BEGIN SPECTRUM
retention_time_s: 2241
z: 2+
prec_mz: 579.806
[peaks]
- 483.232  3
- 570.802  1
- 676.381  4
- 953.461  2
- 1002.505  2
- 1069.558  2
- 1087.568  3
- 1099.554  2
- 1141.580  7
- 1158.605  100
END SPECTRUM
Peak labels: b4 483.232, parent-H2O 2+ 570.802, y6 676.381, b8-NH3 953.461, y9 1002.505, b9 1069.558, parent 1158.605
Candidate: RPNDSRMLVA
How sure: fairly confident, 90%
Modified residues: none
Chemical formula: C47H83N17O15S
Monoisotopic mass: 1157.5975 Da
Source protein: Cell division cycle protein 23 homolog (CDC23, Q9UJX2)
Location: 429-438
Protein's organism: Homo sapiens
Observed mass: 1157.597 Da

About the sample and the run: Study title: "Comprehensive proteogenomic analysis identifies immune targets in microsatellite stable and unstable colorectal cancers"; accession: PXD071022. Source species: Homo sapiens. Experimental condition: material: primary tumor tissue (large intestine); clinical group: mucinous adenocarcinoma; extract: HLA class I peptides (W6/32 immunoprecipitation). Take into account that no protease digestion was applied to these peptides. The spectra were recorded on Orbitrap Ascend.